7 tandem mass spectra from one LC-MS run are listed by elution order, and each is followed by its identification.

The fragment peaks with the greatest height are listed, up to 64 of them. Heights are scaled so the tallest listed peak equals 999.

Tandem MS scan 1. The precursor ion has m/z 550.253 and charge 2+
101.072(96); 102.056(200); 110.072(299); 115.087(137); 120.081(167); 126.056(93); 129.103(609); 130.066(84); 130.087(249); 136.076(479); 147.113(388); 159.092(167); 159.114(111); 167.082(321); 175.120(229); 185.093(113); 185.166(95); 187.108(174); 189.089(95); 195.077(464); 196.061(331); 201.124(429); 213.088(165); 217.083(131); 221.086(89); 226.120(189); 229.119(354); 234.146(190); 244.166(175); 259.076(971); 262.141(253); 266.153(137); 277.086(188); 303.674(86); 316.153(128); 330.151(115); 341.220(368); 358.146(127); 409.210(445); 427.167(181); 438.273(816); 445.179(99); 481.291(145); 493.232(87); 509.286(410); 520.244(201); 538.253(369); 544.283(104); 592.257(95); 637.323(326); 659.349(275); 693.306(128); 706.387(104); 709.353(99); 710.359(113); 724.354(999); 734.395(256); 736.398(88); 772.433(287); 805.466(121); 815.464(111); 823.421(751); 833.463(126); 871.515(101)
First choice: EM(ox)VSVEFDK 99%
Elemental formula: C47H74N10O18S | Theoretical neutral mass: 1098.4903 Da | Residues whose order the peaks leave open: E1-M2
Ion assignments: a1 at 102.056, imm. F at 120.081, y1-H2O at 129.103, y1-NH3 at 130.087, y1 at 147.113, b2-CH4SO at 213.088, b2-H2O at 259.076, y2 at 262.141, b2 at 277.086, internal-SVE at 316.153, b3-H2O at 358.146, y3 at 409.210, b4-H2O at 445.179, y4-H2O at 520.244, y4 at 538.253, y5 at 637.323, y6 at 724.354, y7 at 823.421

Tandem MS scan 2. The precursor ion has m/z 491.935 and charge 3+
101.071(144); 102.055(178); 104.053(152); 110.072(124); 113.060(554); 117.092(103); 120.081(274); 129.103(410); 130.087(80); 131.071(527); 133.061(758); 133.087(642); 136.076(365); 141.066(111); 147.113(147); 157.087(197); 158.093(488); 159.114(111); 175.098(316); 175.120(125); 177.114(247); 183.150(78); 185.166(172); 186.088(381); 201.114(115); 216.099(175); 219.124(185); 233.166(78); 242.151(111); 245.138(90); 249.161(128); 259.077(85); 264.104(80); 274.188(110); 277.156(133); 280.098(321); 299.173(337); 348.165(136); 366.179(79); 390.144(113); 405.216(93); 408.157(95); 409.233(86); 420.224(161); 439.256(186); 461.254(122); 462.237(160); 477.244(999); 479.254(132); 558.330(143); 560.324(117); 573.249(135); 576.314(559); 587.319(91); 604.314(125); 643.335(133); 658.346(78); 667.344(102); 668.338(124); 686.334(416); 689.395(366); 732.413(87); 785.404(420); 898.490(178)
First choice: KDVDDIVLVGGSTR 98%
Elemental formula: C62H108N18O23 | Theoretical neutral mass: 1472.7835 Da | Residues whose order the peaks leave open: K1-D5, G11-T13
Ion assignments: y1-NH3 at 158.093, y1 at 175.120, y4 at 420.224, y5 at 477.244, b5 at 573.249, y6 at 576.314, a6 at 658.346, b6-H2O at 668.338, b6 at 686.334, y7 at 689.395, b7 at 785.404, b8 at 898.490

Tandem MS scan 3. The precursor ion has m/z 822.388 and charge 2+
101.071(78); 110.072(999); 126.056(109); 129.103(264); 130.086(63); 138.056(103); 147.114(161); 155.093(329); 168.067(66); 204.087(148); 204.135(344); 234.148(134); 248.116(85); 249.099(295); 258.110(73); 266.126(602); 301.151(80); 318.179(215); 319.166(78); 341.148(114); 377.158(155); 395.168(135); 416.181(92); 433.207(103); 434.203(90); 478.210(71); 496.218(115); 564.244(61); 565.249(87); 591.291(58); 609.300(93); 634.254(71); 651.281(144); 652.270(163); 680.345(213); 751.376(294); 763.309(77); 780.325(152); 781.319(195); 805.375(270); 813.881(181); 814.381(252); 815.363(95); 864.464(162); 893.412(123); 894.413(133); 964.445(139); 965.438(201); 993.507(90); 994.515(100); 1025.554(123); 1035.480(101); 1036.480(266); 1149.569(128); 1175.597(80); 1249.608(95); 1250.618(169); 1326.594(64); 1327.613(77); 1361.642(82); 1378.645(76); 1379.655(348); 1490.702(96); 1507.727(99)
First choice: HQETLAAIESMDNGK 99%
Elemental formula: C67H110N20O26S | Theoretical neutral mass: 1642.7621 Da | Residues whose order the peaks leave open: H1-Q2
Ion assignments: imm. Q at 101.071, imm. H at 110.072, y1-H2O at 129.103, y1-NH3 at 130.086, y1 at 147.114, y2 at 204.135, b2-H2O at 248.116, b2-NH3 at 249.099, internal-QE at 258.110, b2 at 266.126, y3-NH3 at 301.151, y3 at 318.179, b3-H2O at 377.158, b3 at 395.168, y4-NH3 at 416.181, y4 at 433.207, b4-H2O at 478.210, b4 at 496.218, y5 at 564.244, b5-H2O at 591.291, b5 at 609.300, y6-NH3 at 634.254, y6 at 651.281, b6 at 680.345, b7 at 751.376, y7 at 780.325, p-NH3²⁺ at 813.881, p-NH3²⁺ 13C at 814.381, b8 at 864.464, y8 at 893.412, y8 13C at 894.413, y9 at 964.445, b9 at 993.507, b9 13C at 994.515, y10 at 1035.480, y12 at 1249.608, b12 at 1326.594, y13-NH3 at 1361.642, y13 at 1378.645

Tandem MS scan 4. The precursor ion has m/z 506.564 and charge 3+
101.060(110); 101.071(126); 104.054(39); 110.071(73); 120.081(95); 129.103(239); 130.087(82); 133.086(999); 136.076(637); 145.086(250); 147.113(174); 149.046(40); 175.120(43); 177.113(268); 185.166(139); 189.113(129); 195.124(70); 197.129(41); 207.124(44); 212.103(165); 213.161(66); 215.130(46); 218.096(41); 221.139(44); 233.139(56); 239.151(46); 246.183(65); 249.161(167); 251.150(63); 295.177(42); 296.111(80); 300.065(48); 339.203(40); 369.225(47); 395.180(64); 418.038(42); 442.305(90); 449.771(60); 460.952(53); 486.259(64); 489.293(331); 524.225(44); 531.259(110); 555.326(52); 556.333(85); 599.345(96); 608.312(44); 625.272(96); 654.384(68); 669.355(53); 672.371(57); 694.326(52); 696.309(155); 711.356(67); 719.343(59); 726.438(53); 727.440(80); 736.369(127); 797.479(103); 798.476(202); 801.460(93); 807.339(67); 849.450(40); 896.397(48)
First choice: KWSEYQATEVC(mmts)K 99%
Elemental formula: C66H100N16O21S2 | Theoretical neutral mass: 1516.6690 Da | Residues whose order the peaks leave open: K1-E4
Ion assignments: imm. Q at 101.071, y1-H2O at 129.103, y1-NH3 at 130.087, imm. Y at 136.076, y1 at 147.113, y2 at 296.111, y3 at 395.180, y4 at 524.225, b4 at 531.259, y5 at 625.272, b5 at 694.326, y6 at 696.309, y7-NH3 at 807.339

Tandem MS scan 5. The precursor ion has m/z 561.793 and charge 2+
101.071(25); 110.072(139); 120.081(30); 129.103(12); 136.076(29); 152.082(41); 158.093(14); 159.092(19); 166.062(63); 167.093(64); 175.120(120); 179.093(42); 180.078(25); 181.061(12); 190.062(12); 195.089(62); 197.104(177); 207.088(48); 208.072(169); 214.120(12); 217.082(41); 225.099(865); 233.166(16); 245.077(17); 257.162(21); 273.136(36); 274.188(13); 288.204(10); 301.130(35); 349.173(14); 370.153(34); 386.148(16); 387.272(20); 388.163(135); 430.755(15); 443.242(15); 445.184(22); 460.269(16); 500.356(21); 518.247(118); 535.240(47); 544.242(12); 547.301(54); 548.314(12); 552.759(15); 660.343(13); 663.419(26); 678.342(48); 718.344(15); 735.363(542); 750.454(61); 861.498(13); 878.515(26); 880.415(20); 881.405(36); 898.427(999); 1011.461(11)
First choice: DEQSYIVIR 90%
Elemental formula: C49H79N13O17 | Theoretical neutral mass: 1121.5717 Da | Residues whose order the peaks leave open: D1-E2
Ion assignments: imm. Q at 101.071, imm. Y at 136.076, y1-NH3 at 158.093, y1 at 175.120, a2 at 217.082, b2 at 245.077, y2 at 288.204, y3 at 387.272, y7-H2O²⁺ at 430.755, y4 at 500.356, y5 at 663.419, y6 at 750.454, y7 at 878.515

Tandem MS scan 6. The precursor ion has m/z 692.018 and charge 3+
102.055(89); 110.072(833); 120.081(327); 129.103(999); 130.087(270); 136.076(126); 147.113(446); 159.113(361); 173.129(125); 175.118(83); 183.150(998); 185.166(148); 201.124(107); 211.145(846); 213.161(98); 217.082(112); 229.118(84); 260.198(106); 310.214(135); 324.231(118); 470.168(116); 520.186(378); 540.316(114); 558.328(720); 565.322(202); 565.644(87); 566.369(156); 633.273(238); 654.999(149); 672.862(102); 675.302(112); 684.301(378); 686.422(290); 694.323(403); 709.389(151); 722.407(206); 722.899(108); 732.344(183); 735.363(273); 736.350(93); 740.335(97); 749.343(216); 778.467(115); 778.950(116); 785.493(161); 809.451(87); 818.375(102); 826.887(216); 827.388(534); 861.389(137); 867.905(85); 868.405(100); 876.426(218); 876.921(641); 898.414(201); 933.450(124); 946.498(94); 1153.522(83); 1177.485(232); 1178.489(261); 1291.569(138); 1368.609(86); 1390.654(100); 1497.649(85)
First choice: IPIVGVETNGC(mmts)HVFNTSLK 90%
Elemental formula: C91H148N24O27S2 | Theoretical neutral mass: 2073.0387 Da | Residues whose order the peaks leave open: I1-P2, V4-V13, F14-S17
Ion assignments: imm. E at 102.055, imm. H at 110.072, imm. F at 120.081, y1-H2O at 129.103, y1-NH3 at 130.087, y1 at 147.113, a2 at 183.150, b2 at 211.145, y2 at 260.198, internal-PIV at 310.214, b3 at 324.231, y12-NH3²⁺ at 675.302, y6 at 709.389

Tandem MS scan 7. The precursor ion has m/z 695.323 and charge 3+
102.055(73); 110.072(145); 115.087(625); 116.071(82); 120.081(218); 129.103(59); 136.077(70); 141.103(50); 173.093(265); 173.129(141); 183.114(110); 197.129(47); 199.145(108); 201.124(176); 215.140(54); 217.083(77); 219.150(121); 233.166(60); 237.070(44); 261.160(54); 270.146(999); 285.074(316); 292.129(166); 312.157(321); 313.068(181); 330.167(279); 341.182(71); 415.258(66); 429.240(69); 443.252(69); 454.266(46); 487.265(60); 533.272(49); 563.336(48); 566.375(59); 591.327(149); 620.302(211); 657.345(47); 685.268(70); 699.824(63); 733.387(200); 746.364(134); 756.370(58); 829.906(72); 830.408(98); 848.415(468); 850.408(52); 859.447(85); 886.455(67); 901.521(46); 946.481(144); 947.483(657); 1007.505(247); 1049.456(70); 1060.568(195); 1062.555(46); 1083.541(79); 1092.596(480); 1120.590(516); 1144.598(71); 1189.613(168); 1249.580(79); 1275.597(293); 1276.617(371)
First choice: C(mmts)YLFIDEAHSIGAMGPTGR 90%
Elemental formula: C90H138N24O27S3 | Theoretical neutral mass: 2082.9325 Da | Residues whose order the peaks leave open: C1-Y2, D6-A8, G12-M14, G15-R19
Ion assignments: imm. E at 102.055, imm. H at 110.072, imm. F at 120.081, imm. Y at 136.077, a2 at 285.074, b2 at 313.068, y5 at 487.265, y11-H2O²⁺ at 533.272, y14²⁺ at 699.824, y8 at 746.364, y15²⁺ at 756.370, y16²⁺ at 829.906, y16²⁺ 13C at 830.408, y9 at 859.447, y17²⁺ at 886.455, y10 at 946.481, y11 at 1083.541

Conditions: The origin of the sample is Saccharomyces cerevisiae. The study screens AMPylated (and phosphorylated) proteins in yeast mitochondria from wild-type cells and cells lacking the SelO-family AMPylase Fmp40. Percoll-purified mitochondria from both strains were analysed label-free, alongside Trx3-myc pull-downs from both backgrounds. A role for Atp16 serine 29 modification in ATP synthase coupling was then tested with point mutants. Sample conditions: material: mitochondria; method: Orbitrap Exploris 480, DDA positive mode. Proteolysis: trypsin.